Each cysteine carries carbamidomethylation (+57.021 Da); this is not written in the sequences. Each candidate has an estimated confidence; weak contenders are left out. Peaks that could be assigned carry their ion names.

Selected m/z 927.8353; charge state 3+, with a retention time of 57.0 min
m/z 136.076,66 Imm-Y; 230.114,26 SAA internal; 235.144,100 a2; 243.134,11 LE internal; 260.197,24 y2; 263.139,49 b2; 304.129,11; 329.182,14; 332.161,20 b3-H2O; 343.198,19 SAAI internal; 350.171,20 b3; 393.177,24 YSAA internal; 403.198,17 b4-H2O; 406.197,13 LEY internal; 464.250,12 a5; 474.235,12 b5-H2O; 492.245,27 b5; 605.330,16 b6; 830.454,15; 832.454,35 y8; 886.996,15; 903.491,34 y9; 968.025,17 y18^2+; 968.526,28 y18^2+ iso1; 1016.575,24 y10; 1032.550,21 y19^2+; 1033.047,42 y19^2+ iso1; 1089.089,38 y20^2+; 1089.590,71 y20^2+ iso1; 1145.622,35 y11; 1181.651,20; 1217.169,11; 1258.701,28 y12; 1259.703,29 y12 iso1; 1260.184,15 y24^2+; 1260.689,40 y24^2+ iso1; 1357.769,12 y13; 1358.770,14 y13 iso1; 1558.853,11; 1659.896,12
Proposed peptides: {"VYSAAILEYLTAEVLELAGNASKDLK": "secure"}
Molecular formula: C126H205N29O41; Monoisotopic mass: 2780.4848 Da; Cleavages seen: 13 of 25; Stretches of unproven order: V1-Y2, Y9-E13, G19-D24, L25-K26

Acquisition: organism=Homo sapiens. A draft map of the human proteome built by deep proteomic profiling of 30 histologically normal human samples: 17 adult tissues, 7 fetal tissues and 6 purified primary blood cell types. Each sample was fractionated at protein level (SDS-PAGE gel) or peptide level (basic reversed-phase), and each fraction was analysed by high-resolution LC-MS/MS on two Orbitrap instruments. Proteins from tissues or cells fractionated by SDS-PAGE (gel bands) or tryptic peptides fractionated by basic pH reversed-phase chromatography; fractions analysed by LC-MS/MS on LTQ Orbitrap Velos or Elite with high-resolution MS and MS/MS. Sample details: clinical group: histologically normal; time: fetal; material: ovary; extract: basic reversed-phase peptide fractionation; method: basic reversed-phase fractionation, LTQ Orbitrap Velos; fraction: 07. How were the ions fragmented? By HCD.